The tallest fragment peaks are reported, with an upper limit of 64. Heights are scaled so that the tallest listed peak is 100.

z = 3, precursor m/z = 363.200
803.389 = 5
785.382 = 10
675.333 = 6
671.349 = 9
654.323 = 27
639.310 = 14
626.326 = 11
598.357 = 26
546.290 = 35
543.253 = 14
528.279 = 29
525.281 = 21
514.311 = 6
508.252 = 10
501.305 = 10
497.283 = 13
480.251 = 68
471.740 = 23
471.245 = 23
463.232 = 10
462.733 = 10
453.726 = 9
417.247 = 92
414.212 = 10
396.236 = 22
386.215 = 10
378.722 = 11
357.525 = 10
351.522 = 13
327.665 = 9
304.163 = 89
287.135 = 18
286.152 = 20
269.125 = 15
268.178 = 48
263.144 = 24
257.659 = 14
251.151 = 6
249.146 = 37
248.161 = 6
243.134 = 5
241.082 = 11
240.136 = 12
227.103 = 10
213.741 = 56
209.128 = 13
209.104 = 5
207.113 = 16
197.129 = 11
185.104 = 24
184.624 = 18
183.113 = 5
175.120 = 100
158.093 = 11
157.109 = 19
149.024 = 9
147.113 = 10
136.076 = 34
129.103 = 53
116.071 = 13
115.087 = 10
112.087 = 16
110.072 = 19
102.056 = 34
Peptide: KRQEEIER - very high
Chemical formula: C44H78N16O16
Share of listed intensity explained: 60%
Cleavages seen: 7 of 7
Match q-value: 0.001
Order not fixed by the main ion series: none
Peak assignments:
102.056 → imm(E)
112.087 → imm(R-NH3)
157.109 → y1-H2O
158.093 → y1-NH3
175.120 → y1
209.128 → y3^2
243.134 → int. EI
263.144 → b4-NH3^2
268.178 → b2-NH3
286.152 → y2-H2O
287.135 → y2-NH3
304.163 → y2
327.665 → b5-NH3^2
357.525 → p-NH3^3
396.236 → b3-NH3
414.212 → int. RQE
417.247 → y3
471.245 → y7-H2O^2
471.740 → y7-NH3^2
480.251 → y7^2
525.281 → b4-NH3
528.279 → y4-H2O
543.253 → int. RQEE
546.290 → y4
654.323 → b5-NH3
671.349 → b5
675.333 → y5
785.382 → y6-H2O
803.389 → y6

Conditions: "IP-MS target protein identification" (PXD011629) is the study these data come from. Sample details: material: SDS-PAGE gel band of immunoprecipitate; treatment: immunoprecipitation with monoclonal antibody; extract: antibody pull-down, in-gel digest. Protein cleavage by trypsin. Ions fragmented via HCD.